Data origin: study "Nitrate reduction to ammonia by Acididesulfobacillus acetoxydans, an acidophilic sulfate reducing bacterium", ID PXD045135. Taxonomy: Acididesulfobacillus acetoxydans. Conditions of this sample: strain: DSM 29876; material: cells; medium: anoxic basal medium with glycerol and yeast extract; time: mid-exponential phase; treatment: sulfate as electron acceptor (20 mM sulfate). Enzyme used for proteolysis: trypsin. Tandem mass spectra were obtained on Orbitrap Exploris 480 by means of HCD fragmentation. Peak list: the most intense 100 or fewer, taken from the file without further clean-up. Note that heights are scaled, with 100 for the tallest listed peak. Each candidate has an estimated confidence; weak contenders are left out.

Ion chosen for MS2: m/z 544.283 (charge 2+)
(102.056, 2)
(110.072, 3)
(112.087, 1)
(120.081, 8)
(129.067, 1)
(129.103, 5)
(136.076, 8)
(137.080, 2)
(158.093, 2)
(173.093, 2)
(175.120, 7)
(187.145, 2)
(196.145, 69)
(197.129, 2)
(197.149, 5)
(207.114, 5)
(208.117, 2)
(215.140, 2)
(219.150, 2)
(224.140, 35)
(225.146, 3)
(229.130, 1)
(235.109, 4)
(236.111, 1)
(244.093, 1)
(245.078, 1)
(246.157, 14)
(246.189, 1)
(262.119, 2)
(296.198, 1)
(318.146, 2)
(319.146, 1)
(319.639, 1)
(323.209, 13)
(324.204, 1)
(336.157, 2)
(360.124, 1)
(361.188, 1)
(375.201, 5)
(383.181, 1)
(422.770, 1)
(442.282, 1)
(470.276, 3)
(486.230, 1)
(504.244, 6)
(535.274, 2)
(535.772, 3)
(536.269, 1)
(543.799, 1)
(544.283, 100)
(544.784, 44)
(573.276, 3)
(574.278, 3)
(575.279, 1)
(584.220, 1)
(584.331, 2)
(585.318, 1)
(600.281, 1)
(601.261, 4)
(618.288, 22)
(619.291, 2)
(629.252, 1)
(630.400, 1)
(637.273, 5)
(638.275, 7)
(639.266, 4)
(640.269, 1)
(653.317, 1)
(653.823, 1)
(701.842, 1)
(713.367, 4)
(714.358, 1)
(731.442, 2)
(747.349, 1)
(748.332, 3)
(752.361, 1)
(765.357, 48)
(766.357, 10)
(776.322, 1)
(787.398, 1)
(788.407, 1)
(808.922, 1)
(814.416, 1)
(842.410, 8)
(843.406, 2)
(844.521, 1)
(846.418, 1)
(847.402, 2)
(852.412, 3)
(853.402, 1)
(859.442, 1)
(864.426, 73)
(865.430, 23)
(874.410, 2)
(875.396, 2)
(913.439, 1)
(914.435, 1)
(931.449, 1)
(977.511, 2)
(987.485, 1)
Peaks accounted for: none
Assignment: unidentified
Neutral mass: 1086.551 Da